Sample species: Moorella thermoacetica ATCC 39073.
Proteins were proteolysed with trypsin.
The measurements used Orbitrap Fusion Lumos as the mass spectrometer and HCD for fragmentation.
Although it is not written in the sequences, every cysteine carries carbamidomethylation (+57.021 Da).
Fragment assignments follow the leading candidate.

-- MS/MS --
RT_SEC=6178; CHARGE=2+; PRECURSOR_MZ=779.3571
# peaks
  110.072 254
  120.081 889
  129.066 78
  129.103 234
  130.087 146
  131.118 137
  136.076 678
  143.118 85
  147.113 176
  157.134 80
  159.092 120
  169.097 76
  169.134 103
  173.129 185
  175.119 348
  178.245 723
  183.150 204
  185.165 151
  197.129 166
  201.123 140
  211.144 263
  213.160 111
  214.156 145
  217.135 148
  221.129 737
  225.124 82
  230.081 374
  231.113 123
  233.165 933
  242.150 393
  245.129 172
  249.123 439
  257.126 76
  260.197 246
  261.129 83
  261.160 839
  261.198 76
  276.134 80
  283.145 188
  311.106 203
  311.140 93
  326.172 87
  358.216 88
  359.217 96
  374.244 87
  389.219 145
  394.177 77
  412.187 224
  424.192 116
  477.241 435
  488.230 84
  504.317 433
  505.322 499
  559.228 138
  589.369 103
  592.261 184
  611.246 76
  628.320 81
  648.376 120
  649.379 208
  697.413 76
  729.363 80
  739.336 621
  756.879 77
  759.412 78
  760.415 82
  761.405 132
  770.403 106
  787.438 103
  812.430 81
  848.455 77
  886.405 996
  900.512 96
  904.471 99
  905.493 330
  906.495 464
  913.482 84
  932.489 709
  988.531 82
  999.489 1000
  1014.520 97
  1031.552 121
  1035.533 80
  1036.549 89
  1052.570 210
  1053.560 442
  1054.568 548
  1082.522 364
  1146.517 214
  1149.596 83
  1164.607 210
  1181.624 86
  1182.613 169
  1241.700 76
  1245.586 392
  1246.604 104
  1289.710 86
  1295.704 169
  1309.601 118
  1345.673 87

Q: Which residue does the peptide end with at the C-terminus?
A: R, arginine.

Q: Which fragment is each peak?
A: y(1) 175.119 | y(4) 477.241 | y(5) 592.261 | y(6) 739.336 | y(7) 886.405 | y(8) 999.489 | y(9) 1146.517 | y(10) 1309.601 | b(2) 249.123 | b(3) 412.187 | b(4) 559.228 | y(9)-CH4SO 1082.522 | y(10)-CH4SO 1245.586 | b(2)-H2O 231.113 | b(3)-H2O 394.177 | a(2) 221.129 | int YM[+15.9949]L 424.192 | Imm-F 120.081 | Imm-Y 136.076

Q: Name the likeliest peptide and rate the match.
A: {"TFYM[+15.9949]LFFDNSTR": 0.99}